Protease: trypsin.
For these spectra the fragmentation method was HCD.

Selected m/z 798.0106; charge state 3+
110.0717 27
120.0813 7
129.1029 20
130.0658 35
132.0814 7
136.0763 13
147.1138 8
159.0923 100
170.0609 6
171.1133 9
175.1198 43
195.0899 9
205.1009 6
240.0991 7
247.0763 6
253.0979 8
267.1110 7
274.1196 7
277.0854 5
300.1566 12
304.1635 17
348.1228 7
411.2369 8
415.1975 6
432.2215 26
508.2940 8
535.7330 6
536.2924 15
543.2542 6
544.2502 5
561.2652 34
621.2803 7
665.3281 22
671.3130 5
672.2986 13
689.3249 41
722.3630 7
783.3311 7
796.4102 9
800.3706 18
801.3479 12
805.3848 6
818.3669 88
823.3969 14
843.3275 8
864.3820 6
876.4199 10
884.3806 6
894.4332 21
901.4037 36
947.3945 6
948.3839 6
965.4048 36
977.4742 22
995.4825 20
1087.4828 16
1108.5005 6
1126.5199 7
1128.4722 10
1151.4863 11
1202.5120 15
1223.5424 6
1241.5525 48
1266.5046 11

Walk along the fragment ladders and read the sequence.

Precursor record: m/z 798.0106 | charge 3+ | neutral mass 2391.010 Da.

Starting from water plus a proton (19.018), the y series reads from the C-terminus:
y1 175.1198: +156.1020 = R
y2 304.1635: +129.0437 = E
y3 432.2215: +128.0580 = Q
y4 561.2652: +129.0437 = E
y5 689.3249: +128.0597 = Q
y6 818.3669: +129.0420 = E
y7 965.4048: +147.0379 = M(+15.99)
y8 1151.4863: +186.0815 = W
y9 1266.5046: +115.0183 = D
Subtract the last y ion from the whole peptide (MH+): 1125.51 = an unassigned stretch

The b series is read from the N-terminus and starts from a proton (1.007):
b2 171.1133: +170.1060 = tentatively A + V, or G + L/I, order unknown
b3 300.1566: +129.0433 = E
b ion 665.3281: +365.1715 = an unassigned stretch
b ion 823.3969: +158.0688 = tentatively A + S, or G + T, order unknown
b ion 894.4332: +71.0363 = A
b ion 995.4825: +101.0493 = T
b ion 1126.5199: +131.0374 = M
b ion 1241.5525: +115.0326 = D

From these steps alone: <gap 170.1060>E<gap 365.1715><gap 158.0688>ATMDWM(ox)EQEQER.

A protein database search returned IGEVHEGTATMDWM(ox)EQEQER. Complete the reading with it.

The gap of 170.1060 is IG, calculated 170.106.
The gap of 365.1715 is VHE, calculated 365.170.
The gap of 158.0688 is GT, calculated 158.069.
The peptide's calculated mass is 2391.011 Da.

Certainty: 0.99
Fragment annotation: 175.1198 = y1 +R, 304.1635 = y2 +E, 432.2215 = y3 +Q, 561.2652 = y4 +E, 689.3249 = y5 +Q, 818.3669 = y6 +E, 965.4048 = y7 +M(ox), 1151.4863 = y8 +W, 1266.5046 = y9 +D, 171.1133 = b2 +IG, 300.1566 = b3 +E, 665.3281 = b6 +VHE, 823.3969 = b8 +GT, 894.4332 = b9 +A, 995.4825 = b10 +T, 1126.5199 = b11 +M, 1241.5525 = b12 +D, 621.2803 = b12^2, 415.1975 = y3-NH3, 543.2542 = y4-H2O, 671.3130 = y5-H2O, 672.2986 = y5-NH3, 801.3479 = y6-NH3, 901.4037 = y7-CH4SO, 947.3945 = y7-H2O, 948.3839 = y7-NH3, 1087.4828 = y8-CH4SO, 1202.5120 = y9-CH4SO, 805.3848 = b8-H2O, 876.4199 = b9-H2O, 977.4742 = b10-H2O, 1223.5424 = b12-H2O, 247.0763 = MD internal, 267.1110 = HE internal, 277.0854 = M(ox)E internal, 348.1228 = TMD internal, 110.0717 = H immonium, 159.0923 = W immonium